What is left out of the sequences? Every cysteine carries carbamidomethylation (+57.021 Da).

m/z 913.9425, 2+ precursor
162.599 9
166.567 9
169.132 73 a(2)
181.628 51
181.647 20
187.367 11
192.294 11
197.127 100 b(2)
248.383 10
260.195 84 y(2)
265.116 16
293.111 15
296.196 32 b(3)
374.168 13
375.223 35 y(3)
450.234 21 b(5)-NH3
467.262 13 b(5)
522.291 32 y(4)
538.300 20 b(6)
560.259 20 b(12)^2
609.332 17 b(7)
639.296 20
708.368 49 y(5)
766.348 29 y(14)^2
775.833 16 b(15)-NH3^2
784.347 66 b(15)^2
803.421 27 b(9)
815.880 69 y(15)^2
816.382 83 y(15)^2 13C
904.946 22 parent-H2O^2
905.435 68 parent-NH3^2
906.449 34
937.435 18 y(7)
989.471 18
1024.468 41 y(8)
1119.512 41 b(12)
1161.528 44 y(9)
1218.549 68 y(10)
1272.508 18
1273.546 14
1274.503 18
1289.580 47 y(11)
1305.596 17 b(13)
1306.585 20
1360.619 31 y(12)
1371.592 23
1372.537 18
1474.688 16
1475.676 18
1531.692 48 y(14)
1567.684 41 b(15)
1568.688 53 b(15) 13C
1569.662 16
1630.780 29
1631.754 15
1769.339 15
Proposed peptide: PVVGNAAGHSNDWFDLK 99%
Modifications: none
Molecular formula: C82H119N23O25
Calculated mass: 1825.8747 Da
Intensity explained: 74%
Backbone bonds with an ion: 12 of 16
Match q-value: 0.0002
Protein: Iron transport multicopper oxidase FET5 (FET5, P43561)
Organism: Saccharomyces cerevisiae
Observed mass: 1825.870 Da
Order not fixed by the main ion series: P1-V2, G4-N5, N11-D12, L16-K17

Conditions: Taxonomy: Saccharomyces cerevisiae. The study asks which proteins, especially retromer cargoes, accumulate in the vacuole when the retromer subunit Vps35 is missing. Vacuoles were isolated from wild-type and vps35 deletion budding yeast grown to stationary phase and compared by label-free proteomics. The sample: strain: BY4741; material: isolated vacuoles; genotype: vps35 deletion; time: stationary phase. Cleavage enzyme: trypsin. The measurements used Orbitrap Eclipse as the mass spectrometer and HCD for fragmentation.